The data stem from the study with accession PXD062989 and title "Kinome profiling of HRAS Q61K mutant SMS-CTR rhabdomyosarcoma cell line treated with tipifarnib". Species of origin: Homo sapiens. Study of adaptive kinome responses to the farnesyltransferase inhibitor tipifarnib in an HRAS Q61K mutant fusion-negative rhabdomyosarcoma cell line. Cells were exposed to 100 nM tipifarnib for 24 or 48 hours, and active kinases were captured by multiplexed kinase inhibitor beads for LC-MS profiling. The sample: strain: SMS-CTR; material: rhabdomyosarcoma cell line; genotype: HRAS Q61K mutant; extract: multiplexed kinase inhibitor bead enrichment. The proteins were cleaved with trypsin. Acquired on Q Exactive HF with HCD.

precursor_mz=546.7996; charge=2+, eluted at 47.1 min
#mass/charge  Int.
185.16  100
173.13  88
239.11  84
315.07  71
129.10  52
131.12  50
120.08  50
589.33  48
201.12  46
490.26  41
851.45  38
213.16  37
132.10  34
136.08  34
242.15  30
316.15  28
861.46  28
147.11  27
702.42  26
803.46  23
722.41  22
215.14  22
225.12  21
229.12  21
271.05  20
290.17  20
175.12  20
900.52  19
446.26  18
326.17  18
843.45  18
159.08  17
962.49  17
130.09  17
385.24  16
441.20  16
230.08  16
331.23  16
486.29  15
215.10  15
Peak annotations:
| m/z | ion |
|---|---|
| 129.10 | y1-H2O |
| 490.26 | y8^2 |
| 851.45 | y7 |
| 136.08 | imm(Y) |
| 242.15 | b2 |
| 147.11 | y1 |
| 722.41 | y6 |
| 225.12 | b2-NH3 |
| 446.26 | y4 |
| 962.49 | y8-NH3 |
| 130.09 | y1-NH3 |
| 331.23 | y3 |
Rank 1: LQEYLDAIK, probability 99%
Theoretical neutral mass: 1091.5863 Da | Intensity explained: 26% | Backbone bonds with an ion: 6 of 8 | Neutral mass: 1091.585 Da | Order not shown by the fragments: Y4-L5, A7-I8